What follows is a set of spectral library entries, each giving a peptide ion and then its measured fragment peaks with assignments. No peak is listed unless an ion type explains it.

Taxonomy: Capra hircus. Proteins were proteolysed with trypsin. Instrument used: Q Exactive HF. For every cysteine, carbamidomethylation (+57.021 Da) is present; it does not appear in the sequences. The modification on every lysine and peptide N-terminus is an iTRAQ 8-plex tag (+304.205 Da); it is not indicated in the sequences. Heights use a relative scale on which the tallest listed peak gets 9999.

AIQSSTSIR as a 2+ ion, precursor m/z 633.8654
> 101.07 1363 Q immonium
> 112.09 743 R-NH3 immonium
> 158.09 1470 y1-NH3
> 173.13 1005 internal SI-CO
> 175.12 7739 y1
> 198.09 426 internal QS-H2O
> 201.12 485 internal SI
> 216.10 605 internal QS
> 242.15 489 internal IQ
> 271.18 1037 y2-NH3
> 288.20 1064 y2
> 348.25 899 a1
> 358.21 817 y3-NH3
> 375.24 1113 y3
> 376.25 9999 b1
> 461.33 642 a2
> 476.28 571 y4
> 489.33 2675 b2
> 563.32 1214 y5
> 617.39 1406 b3
> 650.35 2651 y6
> 686.41 320 b4-H2O
> 704.42 709 b4
> 760.40 804 y7-H2O
> 761.38 1313 y7-NH3
> 773.45 470 b5-H2O
> 778.41 4528 y7
> 791.46 478 b5
> 873.48 741 y8-H2O
> 891.49 6232 y8
> 961.53 799 b7-H2O
> 979.54 356 b7
Est. probability: 0.99

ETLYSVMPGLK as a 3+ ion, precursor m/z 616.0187
> 104.05 6980 M immonium
> 127.09 1486 internal PG-CO
> 136.08 8348 Y immonium
> 155.08 5822 internal PG
> 268.17 901 internal PGL
> 359.74 4562 y4(2+)
> 406.26 528 a1
> 434.25 5535 b1
> 451.32 7812 y1
> 517.28 2514 b2-H2O
> 535.30 7590 b2
> 564.40 2625 y2
> 620.39 1876 a3
> 621.42 5351 y3
> 630.37 2133 b3-H2O
> 648.38 9999 b3
> 718.47 8699 y4
> 783.45 1305 a4
> 811.45 3752 b4
> 880.47 9981 b5-H2O
> 898.48 3881 b5
> 979.54 2055 b6-H2O
> 997.54 658 b6
> 998.55 695 b6+i
Est. probability: 0.99

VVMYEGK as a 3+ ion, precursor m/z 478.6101
> 102.05 1575 E immonium
> 104.05 3008 M immonium
> 136.08 9999 Y immonium
> 226.16 224 y1(2+)
> 254.67 111 y2(2+)
> 305.21 1639 tag ion
> 376.28 892 a1
> 404.28 6943 b1
> 451.31 1357 y1
> 475.35 611 a2
> 490.32 109 y2-H2O
> 503.35 5834 b2
> 508.34 2519 y2
> 606.39 565 a3
> 619.37 599 y3-H2O
> 634.39 2187 b3
> 637.38 779 y3
> 769.45 111 a4
> 797.44 198 b4
> 800.44 390 y4
Est. probability: 0.98

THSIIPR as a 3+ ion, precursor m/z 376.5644
> 110.07 9999 H immonium
> 112.09 380 R-NH3 immonium
> 158.09 317 y1-NH3
> 173.13 465 internal SI-CO
> 175.12 1667 y1
> 201.13 318 internal SI
> 255.15 1943 y2-NH3
> 272.17 1477 y2
> 306.67 245 b3-H2O(2+)
> 352.71 309 y6-H2O(2+)
> 385.26 689 y3
> 498.34 969 y4
> 585.37 2224 y5
Est. probability: 0.99

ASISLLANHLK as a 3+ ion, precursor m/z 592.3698
> 110.07 7920 H immonium
> 351.23 853 y3(2+)
> 376.25 2171 b1
> 408.25 526 y4(2+)
> 445.27 586 b2-H2O
> 451.31 9999 y1
> 463.28 2217 b2
> 548.37 793 a3
> 564.40 3930 y2
> 576.36 1453 b3
> 645.38 2862 b4-H2O
> 663.39 2947 b4
> 701.46 566 y3
> 758.47 1670 b5-H2O
> 776.47 2793 b5
> 815.51 503 y4
> 886.55 630 y5
> 889.56 1271 b6
> 960.60 947 b7
Est. probability: 0.99